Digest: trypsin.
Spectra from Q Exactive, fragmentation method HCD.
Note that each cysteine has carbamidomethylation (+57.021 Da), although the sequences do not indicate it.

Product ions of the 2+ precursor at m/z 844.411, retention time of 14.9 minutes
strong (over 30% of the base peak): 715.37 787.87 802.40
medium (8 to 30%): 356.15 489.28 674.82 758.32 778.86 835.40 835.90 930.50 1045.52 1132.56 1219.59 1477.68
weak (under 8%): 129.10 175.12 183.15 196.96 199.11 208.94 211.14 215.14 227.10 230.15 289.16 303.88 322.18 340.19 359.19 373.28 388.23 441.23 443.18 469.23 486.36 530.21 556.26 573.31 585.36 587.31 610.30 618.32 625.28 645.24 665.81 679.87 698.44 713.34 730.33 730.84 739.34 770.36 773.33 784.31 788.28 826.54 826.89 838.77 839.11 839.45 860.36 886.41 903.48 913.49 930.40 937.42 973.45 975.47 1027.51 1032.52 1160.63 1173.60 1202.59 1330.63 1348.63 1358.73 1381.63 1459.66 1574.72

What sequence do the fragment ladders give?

Precursor: m/z 844.411; charge: 2+; neutral mass: 1686.807 Da.

y series, C-terminal residue first, counted from water plus a proton (19.018):
y1 175.12: +156.10 = R
y2 289.16: +114.04 = N
y3 388.23: +99.07 = V
y4 489.28: +101.05 = T
y5 618.32: +129.04 = E
y6 715.37: +97.05 = P
y7 802.40: +87.03 = S
y8 930.50: +128.10 = K
y9 1045.52: +115.02 = D
y10 1132.56: +87.04 = S
y11 1219.59: +87.03 = S
y12 1348.63: +129.04 = E
y13 1477.68: +129.05 = E
y14 1574.72: +97.04 = P
MH+ - last y ion: 113.09 = L/I

b series (read from the N-terminus; start 1.007, a proton):
b2 211.14: +210.13 = possibly L/I + P
b3 340.19: +129.05 = E
b4 469.23: +129.04 = E
b5 556.26: +87.03 = S
b7 758.32: +202.06 = possibly A + M, or D + S
b8 886.41: +128.09 = K
b9 973.45: +87.04 = S

For the matched peptide, IPEESSDKSPETVNR, the calculated mass is 1686.806 Da. The steps do not tell L from I, so the letters chosen there are not shown by the ladders.

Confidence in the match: near certain, 99%
Fragment matches: 175.12 is y1, 183.15 is a2, 199.11 is int(PE-28), 211.14 is b2, 227.10 is int(PE), 289.16 is y2, 322.18 is b3-18, 340.19 is b3, 356.15 is int(PEE), 388.23 is y3, 441.23 is a4, 443.18 is int(PEES), 469.23 is b4, 489.28 is y4, 530.21 is int(PEESS), 556.26 is b5, 610.30 is y11(2+), 618.32 is y5, 625.28 is b6-18, 645.24 is int(PEESSD), 665.81 is y12-18(2+), 674.82 is y12(2+), 715.37 is y6, 730.33 is y13-18(2+), 739.34 is y13(2+), 758.32 is b7, 778.86 is y14-18(2+), 787.87 is y14(2+), 802.40 is y7, 835.40 is parent-18(2+), 835.90 is parent-17(2+), 886.41 is b8, 930.50 is y8, 973.45 is b9, 1027.51 is y9-18, 1045.52 is y9, 1132.56 is y10, 1219.59 is y11, 1330.63 is y12-18, 1348.63 is y12, 1381.63 is b13-18, 1459.66 is y13-18, 1477.68 is y13, 1574.72 is y14